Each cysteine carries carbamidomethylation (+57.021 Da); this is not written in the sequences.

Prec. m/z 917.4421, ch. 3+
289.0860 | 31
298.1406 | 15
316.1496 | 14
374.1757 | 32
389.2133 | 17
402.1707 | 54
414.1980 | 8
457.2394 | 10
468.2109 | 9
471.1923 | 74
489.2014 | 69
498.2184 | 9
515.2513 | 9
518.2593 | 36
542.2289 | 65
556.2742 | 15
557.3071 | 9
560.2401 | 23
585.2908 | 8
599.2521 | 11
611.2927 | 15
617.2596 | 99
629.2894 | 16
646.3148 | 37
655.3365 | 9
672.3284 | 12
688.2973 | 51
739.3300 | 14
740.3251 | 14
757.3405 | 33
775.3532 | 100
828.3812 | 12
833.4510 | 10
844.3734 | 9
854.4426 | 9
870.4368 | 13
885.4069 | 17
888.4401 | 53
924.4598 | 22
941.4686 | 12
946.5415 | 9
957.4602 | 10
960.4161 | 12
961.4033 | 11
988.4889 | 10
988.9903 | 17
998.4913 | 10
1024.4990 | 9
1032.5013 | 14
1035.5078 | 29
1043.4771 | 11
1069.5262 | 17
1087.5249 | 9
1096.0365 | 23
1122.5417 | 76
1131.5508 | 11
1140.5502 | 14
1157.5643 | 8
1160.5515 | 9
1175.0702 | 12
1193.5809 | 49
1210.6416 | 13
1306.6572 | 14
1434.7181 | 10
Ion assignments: 389.2133 (y3) | 518.2593 (y4) | 646.3148 (y5) | 775.3532 (y6) | 888.4401 (y7) | 1035.5078 (y8) | 1122.5417 (y9) | 1193.5809 (y10) | 1306.6572 (y11) | 1434.7181 (y12) | 629.2894 (y5-NH3) | 757.3405 (y6-H2O) | 870.4368 (y7-H2O) | 298.1406 (int DLS-H2O) | 316.1496 (int DLS)
Leading candidate: MDLSSSAGQGIGDPQLASFIEQENQK
Conf.: 0.90
Mods: none | Error: +6.5 ppm | Explained intensity: 35% | Cleavages seen: 10 of 25 | Residues whose order the peaks leave open: M1-P14, N24-K26

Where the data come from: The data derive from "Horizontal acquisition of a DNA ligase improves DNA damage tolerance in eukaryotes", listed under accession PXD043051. Sample source (organism): Adineta vaga. Sample details: material: whole animal soluble protein extract. The proteins underwent trypsin digestion. Spectrometer: timsTOF Pro.